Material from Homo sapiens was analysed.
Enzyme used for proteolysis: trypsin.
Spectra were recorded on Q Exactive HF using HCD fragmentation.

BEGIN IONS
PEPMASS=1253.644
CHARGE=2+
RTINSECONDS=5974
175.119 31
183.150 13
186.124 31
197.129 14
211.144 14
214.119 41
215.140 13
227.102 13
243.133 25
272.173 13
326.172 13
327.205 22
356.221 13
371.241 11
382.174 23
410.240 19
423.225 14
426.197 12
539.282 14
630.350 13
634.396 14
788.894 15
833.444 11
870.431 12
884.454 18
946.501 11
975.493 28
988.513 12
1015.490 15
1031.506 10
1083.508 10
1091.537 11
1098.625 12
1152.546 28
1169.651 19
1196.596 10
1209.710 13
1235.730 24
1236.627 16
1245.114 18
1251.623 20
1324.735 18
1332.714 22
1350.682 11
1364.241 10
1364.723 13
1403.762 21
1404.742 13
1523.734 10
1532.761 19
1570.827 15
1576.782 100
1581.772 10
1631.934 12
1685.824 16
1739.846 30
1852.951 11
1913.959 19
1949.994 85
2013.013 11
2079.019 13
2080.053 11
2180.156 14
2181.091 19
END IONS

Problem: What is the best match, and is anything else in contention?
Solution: NVITEPIYPEVVHMFAVNMFR
Match confidence: 0.99
Could also be: none

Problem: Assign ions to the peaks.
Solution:
* 1576.782 = y13+
* 1949.994 = y16+
* 214.119 = b2+
* 175.119 = y1+
* 186.124 = a2+
* 1739.846 = y14+
* 1152.546 = y9+
* 975.493 = y16++
* 327.205 = b3+
* 1251.623 = y10+
* 410.240 = b4-H2O+
* 884.454 = y7+
* 1245.114 = parent-NH3++
* 788.894 = y13++
* 1015.490 = y8+
* 197.129 = internal IT-H2O
* 211.144 = internal PI
* 539.282 = b5-H2O+
* 227.102 = internal EP
* 183.150 = internal PI-CO
* 215.140 = internal IT
* 326.172 = internal PEV
* 2079.019 = y17+
* 870.431 = y14++
* 1350.682 = y11+
* 1852.951 = y15+
* 1031.506 = y17-NH3++
* 1196.596 = y20++